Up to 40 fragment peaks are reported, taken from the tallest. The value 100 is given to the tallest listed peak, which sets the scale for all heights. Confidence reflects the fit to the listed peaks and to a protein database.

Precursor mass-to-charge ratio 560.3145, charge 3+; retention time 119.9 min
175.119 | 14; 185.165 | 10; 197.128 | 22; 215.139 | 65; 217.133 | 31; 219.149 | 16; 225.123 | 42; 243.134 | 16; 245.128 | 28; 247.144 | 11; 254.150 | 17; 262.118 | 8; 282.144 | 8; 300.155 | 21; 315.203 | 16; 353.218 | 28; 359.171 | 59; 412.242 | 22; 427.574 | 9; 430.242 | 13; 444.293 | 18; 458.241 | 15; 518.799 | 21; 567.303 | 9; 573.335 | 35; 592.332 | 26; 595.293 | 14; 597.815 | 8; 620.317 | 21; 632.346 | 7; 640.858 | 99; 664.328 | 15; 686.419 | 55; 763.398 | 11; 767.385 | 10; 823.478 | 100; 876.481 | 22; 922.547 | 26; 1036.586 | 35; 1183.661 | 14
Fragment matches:
* 175.12 = y(1)
* 197.13 = int VP
* 215.14 = a(2)
* 217.13 = int PF-CO
* 225.12 = b(2)-H2O
* 243.13 = b(2)
* 245.13 = int PF
* 254.15 = int GVP
* 262.12 = int FN
* 282.14 = b(3)-H2O
* 300.16 = b(3)
* 359.17 = int PFN
* 412.24 = y(7)++
* 444.29 = y(4)
* 458.24 = int VPFN
* 518.80 = y(9)++
* 573.34 = y(5)
* 592.33 = y(10)++
* 632.35 = y(11)-NH3++
* 640.86 = y(11)++
* 686.42 = y(6)
* 823.48 = y(7)
* 922.55 = y(8)
* 1036.59 = y(9)
* 1183.66 = y(10)
Matches:
1) ELGVPFNVHLEVVAR (prob. 99%)
PTMs: none
Monoisotopic mass: 1677.9202 Da
Explained intensity: 79%
Backbone bonds with an ion: 11 of 14
From protein: YicC family protein (B9G79_11030, A0A1Z3N9B0)
Position in protein: 98-112
Organism: Bdellovibrio bacteriovorus
Neutral mass: 1677.922 Da
Order taken from the database: E1-L2, V12-A14

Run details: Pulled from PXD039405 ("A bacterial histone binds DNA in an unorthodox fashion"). The sample: organism: Bdellovibrio bacteriovorus; material: cells; extract: whole cell extract; method: Q Exactive, HCD, 120 min gradient. The digestion used trypsin. Fragmentation method: HCD.